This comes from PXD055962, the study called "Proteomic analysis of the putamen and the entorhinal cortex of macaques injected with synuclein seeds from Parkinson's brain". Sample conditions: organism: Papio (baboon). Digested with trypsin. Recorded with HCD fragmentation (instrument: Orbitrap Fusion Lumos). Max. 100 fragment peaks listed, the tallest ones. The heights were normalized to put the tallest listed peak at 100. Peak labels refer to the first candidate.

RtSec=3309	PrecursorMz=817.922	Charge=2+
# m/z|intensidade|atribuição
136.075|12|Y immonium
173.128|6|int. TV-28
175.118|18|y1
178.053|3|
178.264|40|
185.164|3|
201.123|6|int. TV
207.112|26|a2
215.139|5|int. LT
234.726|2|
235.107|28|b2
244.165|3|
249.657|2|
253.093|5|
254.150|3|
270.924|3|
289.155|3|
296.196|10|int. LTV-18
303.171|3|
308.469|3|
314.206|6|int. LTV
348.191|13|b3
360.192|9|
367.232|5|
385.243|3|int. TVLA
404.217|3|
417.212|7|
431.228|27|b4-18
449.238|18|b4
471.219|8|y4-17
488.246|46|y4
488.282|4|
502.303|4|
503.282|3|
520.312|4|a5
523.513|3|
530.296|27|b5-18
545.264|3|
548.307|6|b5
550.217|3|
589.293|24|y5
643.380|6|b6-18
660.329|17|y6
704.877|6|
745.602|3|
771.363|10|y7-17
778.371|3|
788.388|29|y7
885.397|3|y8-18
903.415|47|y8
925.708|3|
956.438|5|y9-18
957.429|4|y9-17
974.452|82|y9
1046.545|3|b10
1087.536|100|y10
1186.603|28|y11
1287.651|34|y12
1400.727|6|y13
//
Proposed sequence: AYLTVLADQATPTN[+0.9840]R
Probability correct: 0.95
Modifications: deamidation on N14
Explained intensity: 84%
From protein: Neurofascin (NFASC, A0A096N2T9)
Protein positions: 724-738
Observed mass: 1633.829 Da
Order taken from the database: A1-Y2, P12-N14